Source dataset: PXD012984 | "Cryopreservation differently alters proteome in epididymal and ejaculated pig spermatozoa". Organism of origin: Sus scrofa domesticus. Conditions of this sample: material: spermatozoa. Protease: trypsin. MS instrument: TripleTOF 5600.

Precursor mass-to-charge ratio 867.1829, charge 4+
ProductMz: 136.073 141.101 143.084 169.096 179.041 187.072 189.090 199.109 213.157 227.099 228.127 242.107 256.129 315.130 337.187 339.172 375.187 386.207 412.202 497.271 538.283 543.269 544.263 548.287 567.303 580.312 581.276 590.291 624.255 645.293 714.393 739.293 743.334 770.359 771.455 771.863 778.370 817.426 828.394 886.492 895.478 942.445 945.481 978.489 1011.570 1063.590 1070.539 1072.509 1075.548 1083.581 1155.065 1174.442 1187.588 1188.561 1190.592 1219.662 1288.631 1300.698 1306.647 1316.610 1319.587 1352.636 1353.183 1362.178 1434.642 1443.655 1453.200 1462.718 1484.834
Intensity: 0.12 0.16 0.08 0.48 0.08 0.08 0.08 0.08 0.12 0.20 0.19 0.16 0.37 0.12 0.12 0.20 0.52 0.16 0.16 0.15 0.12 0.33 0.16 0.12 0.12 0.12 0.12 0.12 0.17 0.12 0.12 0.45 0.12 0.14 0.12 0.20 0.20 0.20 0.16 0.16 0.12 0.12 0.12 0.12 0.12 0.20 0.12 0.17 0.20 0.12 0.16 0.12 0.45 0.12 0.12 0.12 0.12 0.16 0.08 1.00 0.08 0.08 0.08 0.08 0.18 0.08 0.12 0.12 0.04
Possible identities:
1. VLVHPPQDGEDEPELVQKEPAAAATTAEPAPAST (prob. 0.90)
Explained intensity: 39%; Taxon: Sus scrofa; Order not fixed by the main ion series: V1-L2, V3-Q7, G9-D11, P13-E14, V16-E19, P20-A23, A24-T26, A27-E28, P29-A30, P31-T34
Peak identities: 375.187 (y4), 543.269 (y6), 1075.548 (y22++), 213.157 (b2), 771.455 (b7), 886.492 (b8), 1187.588 (b11), 1316.610 (b12), 771.863 (b14++), 828.394 (b15++), 1070.539 (b19++), 817.426 (b23+++), 1362.178 (b26++), 189.090 (y2-H2O), 1188.561 (y24-H2O++), 1353.183 (b26-H2O++), 1453.200 (b28-H2O++), 256.129 (PAS internal), 337.187 (PAPA internal)